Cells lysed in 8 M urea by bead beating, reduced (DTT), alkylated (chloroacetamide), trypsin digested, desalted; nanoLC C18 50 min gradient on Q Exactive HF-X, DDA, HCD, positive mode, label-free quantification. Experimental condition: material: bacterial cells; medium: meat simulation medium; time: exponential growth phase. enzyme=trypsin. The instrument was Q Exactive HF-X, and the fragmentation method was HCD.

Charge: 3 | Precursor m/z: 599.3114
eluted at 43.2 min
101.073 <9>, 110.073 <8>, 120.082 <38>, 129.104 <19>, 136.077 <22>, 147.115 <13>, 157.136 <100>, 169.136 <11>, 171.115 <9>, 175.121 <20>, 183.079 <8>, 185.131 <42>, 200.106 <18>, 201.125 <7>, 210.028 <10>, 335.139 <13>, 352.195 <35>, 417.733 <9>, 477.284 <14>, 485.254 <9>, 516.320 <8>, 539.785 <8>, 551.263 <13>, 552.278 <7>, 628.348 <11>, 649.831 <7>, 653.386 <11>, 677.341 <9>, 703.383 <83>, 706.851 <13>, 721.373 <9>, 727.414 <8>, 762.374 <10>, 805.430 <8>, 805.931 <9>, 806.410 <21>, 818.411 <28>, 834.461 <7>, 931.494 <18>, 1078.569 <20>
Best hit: AIAQNGYFLDPESSKR - secure, 99%
Formula: C79H122N22O26
Precursor mass error: +12.4 ppm
Explained intensity: 72%
Bond coverage: 9 of 15
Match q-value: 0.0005
Protein: D-alanine--D-alanine ligase (ddl, A0AB35G139)
Measured neutral mass: 1794.912 Da
Cleavage: one end was not made by the enzyme
Order not fixed by the main ion series: A1-I2, A3-Q4, G6-Y7, P11-E12, S13-K15
Fragment ions: 101.073 (imm(Q)), 120.082 (imm(F)), 136.077 (imm(Y)), 157.136 (a2+), 175.121 (y1+), 185.131 (b2+), 200.106 (int. AQ), 335.139 (int. NGY), 352.195 (y6++), 477.284 (y4+), 539.785 (y9++), 649.831 (y11++), 703.383 (y6+), 706.851 (y12++), 762.374 (y13-NH3++), 806.410 (y14++), 818.411 (y7+), 931.494 (y8+), 1078.569 (y9+)